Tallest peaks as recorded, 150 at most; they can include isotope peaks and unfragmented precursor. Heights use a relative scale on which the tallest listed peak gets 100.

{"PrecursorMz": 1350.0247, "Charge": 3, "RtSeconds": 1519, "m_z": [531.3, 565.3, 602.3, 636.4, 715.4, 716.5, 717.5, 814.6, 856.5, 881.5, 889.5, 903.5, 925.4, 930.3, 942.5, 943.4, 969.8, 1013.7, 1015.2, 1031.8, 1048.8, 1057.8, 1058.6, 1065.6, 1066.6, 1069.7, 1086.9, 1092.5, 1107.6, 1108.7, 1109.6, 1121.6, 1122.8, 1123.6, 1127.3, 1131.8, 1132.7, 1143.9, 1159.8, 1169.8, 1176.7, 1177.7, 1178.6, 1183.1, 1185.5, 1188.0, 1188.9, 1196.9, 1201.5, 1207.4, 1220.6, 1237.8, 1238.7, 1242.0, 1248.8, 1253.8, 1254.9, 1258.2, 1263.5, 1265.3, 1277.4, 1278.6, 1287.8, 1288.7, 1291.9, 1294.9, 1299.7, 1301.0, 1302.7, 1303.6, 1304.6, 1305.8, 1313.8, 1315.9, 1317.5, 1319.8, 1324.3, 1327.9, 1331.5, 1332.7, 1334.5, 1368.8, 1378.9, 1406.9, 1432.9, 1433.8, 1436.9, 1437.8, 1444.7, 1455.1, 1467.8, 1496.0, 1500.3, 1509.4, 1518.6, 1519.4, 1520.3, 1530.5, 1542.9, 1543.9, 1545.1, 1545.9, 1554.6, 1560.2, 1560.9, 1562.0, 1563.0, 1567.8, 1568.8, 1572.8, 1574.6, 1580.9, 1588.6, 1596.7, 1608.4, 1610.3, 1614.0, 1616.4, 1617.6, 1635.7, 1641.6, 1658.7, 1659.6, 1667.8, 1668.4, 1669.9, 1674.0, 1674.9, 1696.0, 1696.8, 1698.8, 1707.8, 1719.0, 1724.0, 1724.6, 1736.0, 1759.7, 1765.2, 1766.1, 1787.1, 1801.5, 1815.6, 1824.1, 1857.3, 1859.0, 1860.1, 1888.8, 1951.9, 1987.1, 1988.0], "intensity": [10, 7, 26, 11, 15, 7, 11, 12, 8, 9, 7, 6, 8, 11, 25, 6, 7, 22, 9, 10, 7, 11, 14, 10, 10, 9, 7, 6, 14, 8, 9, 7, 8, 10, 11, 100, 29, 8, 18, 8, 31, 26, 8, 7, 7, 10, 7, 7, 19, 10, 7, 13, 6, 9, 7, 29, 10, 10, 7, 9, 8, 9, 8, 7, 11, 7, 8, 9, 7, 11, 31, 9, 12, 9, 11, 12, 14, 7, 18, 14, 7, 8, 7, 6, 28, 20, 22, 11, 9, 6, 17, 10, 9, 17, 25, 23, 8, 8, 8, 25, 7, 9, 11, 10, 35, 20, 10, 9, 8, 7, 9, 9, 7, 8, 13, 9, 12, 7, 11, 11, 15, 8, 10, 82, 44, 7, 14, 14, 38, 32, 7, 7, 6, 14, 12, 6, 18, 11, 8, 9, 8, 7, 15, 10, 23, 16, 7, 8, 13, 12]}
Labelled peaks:
ion	m/z
y4	531.3
y5 +A	602.3
y6 +L	715.4
y7 +V	814.6
y8 +Q	942.5
y9 +A	1013.7
y10 +Y	1176.7
y11 +Q	1304.6
y12 +Q	1432.9
y13 +Q	1560.9
y14 +I	1674.0
y15 +L	1787.1
y17²⁺ +QF	1031.8
y24²⁺	1496.0
y25²⁺ +Q	1560.2
y26²⁺ +Y	1641.6
b9	1058.6
b11 +MQ	1317.5
b13 +HL	1567.8
b14 +Q	1696.0
b15 +Y	1859.0
b16 +Q	1987.1
b18²⁺ +QF	1131.8
b23²⁺	1436.9
b24²⁺ +Y	1518.6
b27²⁺ +AQV	1667.8
b28²⁺ +L	1724.0
b29²⁺ +A	1759.7
b32²⁺ +QQQ	1951.9
y11-NH3	1287.8
y13-H2O	1542.9
y13-NH3	1543.9
b5-H2O	565.3
b6-H2O	636.4
b15²⁺ or b8	930.3
b11-H2O or b21-H2O²⁺	1299.7
y6 iso1	716.5
y8 iso1	943.4
y10 iso1	1177.7
y11-NH3 iso1	1288.7
y11 iso1	1305.8
y12 iso1	1433.8
y13 iso1	1562.0
b13 iso1	1568.8
y14 iso1	1674.9
b14 iso1	1696.8
b15 iso1	1860.1
b16 iso1	1988.0
Proposed peptides:
- [-17.0265]-QQELTALYQMQHLQYQQFLIQQQYAQVLAQQQK (high)
PTMs: cyclisation to pyroglutamate on the N-terminus | Monoisotopic mass: 4047.0313 Da | Precursor error: +5.2 ppm | Share of listed intensity explained: 48% | Backbone bonds with an ion: 21 of 32 | Protein match: GRB10-interacting GYF protein 2 (GIGYF2, Q6Y7W6) | Precursor neutral mass: 4047.052 Da | Order not shown by the fragments: Q1-L7, M10-Q11, H12-L13, Q17-F18

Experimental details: Taxon: Homo sapiens. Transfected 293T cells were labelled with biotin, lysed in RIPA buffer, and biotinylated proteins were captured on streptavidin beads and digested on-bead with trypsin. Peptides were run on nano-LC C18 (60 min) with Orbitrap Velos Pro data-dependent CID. Recorded for this sample: strain: HEK293T; material: cells, streptavidin pull-down of biotinylated proteins; genotype: BioID-CTNNB1 fusion, transient; treatment: biotin; dose: 50 µM biotin; time: 18 h biotin labelling; medium: DMEM with 10% fetal bovine serum. The proteins were cleaved with trypsin. Setup: LTQ Orbitrap Velos, CID. Low-resolution MS/MS; allow 0.5 m/z on fragment masses.